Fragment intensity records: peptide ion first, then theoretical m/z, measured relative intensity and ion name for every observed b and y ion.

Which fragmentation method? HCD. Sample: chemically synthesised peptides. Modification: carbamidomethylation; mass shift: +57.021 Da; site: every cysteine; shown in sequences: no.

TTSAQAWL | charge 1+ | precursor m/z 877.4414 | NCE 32
203.103:43[b2] 290.135:19[b3] 318.181:48[y2] 361.172:43[b4] 389.218:7[y3]
489.230:53[b5] 517.277:10[y4] 560.267:100[b6] 746.347:21[b7]

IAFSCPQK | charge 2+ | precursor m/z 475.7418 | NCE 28
147.113:3[y1] 185.128:40[b2] 332.197:1[b3] 372.224:26[y3] 383.681:14[y6^2+]
532.255:10[y4] 619.287:28[y5] 766.355:100[y6] 837.392:62[y7]

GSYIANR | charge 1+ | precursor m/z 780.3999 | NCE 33
175.119:100[y1] 289.162:18[y2] 308.124:96[b3] 360.199:24[y3] 421.208:45[b4]
492.245:24[b5]

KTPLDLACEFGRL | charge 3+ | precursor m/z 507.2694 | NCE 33
132.102:21[y1] 230.150:9[b2] 246.650:8[y4^2+] 278.160:3[b5^2+] 288.203:4[y2]
311.171:1[y5^2+] 334.703:4[b6^2+] 345.224:49[y3] 370.221:3[b7^2+] 391.187:23[y6^2+]
440.287:5[b4] 492.293:100[y4] 555.314:56[b5] 621.336:78[y5] 645.829:1[y11^2+]
668.398:37[b6] 739.435:19[b7] 781.366:70[y6] 852.403:13[y7] 899.466:3[b8]
1028.508:2[b9] 1080.514:1[y9]

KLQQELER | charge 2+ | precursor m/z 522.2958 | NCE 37
175.119:51[y1] 242.186:12[b2] 304.162:12[y2] 370.245:6[b3] 417.246:22[y3]
546.288:24[y4] 627.346:2[b5] 674.347:47[y5] 740.430:2[b6] 802.405:98[y6]
869.473:2[b7] 915.489:100[y7]

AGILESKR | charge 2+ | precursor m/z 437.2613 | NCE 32
129.066:4[b2] 175.119:25[y1] 242.150:17[b3] 303.214:3[y2] 316.690:17[y5^2+]
373.232:8[y6^2+] 390.246:28[y3] 401.743:12[y7^2+] 519.289:65[y4] 632.373:100[y5]
745.457:7[y6] 802.478:8[y7]

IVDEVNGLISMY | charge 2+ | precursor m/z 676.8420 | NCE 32
182.081:100[y1] 213.160:25[b2] 313.122:40[y2] 328.187:12[b3] 400.154:10[y3]
457.229:29[b4] 556.298:12[b5] 670.341:8[b6] 727.362:43[b7] 797.386:5[y7]
840.446:34[b8] 953.530:6[b9]

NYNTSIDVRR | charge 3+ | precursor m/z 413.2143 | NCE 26
175.119:9[y1] 215.648:57[y3^2+] 273.161:1[y4^2+] 278.114:7[b2] 329.703:8[y5^2+]
373.219:15[y6^2+] 423.743:33[y7^2+] 430.288:5[y3] 480.765:100[y8^2+] 562.296:31[y9^2+]

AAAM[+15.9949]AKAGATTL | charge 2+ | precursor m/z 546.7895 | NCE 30
132.102:44[y1] 143.081:31[b2] 214.119:37[b3] 233.150:100[y2] 361.154:39[b4]
432.191:14[b5] 475.752:21[y10^2+] 661.388:24[y7] 732.425:43[y8] 759.382:20[b9]
860.429:33[b10] 879.460:26[y9] 950.498:23[y10]

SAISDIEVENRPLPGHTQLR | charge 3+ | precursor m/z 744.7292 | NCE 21
159.076:10[b2] 272.160:21[b3] 359.193:7[b4] 404.725:7[y7^2+] 474.219:10[b5]
587.304:7[b6] 607.804:3[b11^2+] 644.865:10[y11^2+] 709.387:21[y12^2+] 716.346:3[b7]
758.921:24[y13^2+] 808.442:7[y7] 823.442:48[y14^2+] 879.984:21[y15^2+] 937.498:28[y16^2+]
981.014:100[y17^2+] 1037.556:17[y18^2+]